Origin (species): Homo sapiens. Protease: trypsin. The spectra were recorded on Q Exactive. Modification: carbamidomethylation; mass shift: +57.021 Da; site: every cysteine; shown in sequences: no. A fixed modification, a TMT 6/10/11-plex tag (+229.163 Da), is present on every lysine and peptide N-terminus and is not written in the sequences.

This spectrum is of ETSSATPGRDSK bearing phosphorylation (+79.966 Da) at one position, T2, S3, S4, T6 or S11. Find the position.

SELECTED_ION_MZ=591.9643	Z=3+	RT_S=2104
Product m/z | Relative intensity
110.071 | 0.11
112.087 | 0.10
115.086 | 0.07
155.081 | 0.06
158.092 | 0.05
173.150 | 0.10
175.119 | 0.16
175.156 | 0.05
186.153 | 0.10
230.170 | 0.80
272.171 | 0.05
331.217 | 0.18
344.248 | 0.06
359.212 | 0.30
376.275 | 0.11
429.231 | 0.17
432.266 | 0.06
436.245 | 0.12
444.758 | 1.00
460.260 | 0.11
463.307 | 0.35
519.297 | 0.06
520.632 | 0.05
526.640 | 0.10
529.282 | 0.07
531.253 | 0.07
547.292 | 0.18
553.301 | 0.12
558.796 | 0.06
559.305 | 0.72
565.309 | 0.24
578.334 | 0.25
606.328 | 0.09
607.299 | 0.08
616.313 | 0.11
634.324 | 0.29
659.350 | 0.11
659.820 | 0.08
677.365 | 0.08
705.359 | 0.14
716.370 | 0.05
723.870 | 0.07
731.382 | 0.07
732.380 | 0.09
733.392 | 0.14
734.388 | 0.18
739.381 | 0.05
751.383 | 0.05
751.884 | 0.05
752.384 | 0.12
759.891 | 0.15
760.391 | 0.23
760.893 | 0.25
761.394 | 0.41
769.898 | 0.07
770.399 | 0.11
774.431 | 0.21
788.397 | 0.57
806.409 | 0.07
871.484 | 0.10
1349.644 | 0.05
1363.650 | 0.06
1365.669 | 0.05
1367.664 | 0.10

When tested against b4 at 634.324 and b5 at 705.359, the placement at T6 holds and the placement at S4 does not. Judged by b3 at 547.292, b4 at 634.324 and b5 at 705.359, the fit is to T6 and not to S3. Putting the modification on T6 matches b3 at 547.292, b4 at 634.324 and b5 at 705.359; putting it on T2 does not. The modification resides on T6; written in full, ETSSAT(+79.97)PGRDSK.

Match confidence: very strong
Fragment matches: 444.76: y6^2+, 230.17: cleaved tag, 559.31: p-H3PO4^3+, 788.40: b6-H3PO4, 463.31: y2, 359.21: b1, 634.32: b4, 578.33: y3, 565.31: y9-H3PO4^2+, 774.43: y5-NH3, 547.29: b3, 331.22: a1, 705.36: b5, 436.25: y6-NH3^2+, 460.26: b2, 659.35: y11-H3PO4^2+, 616.31: b4-H2O, 376.28: y1, 871.48: y6-NH3, 112.09: Imm-R-NH3, 606.33: a4, 677.37: a5, 607.30: b10-H3PO4^2+, 529.28: b3-H2O, 519.30: a3, 432.27: a2, 155.08: internal PG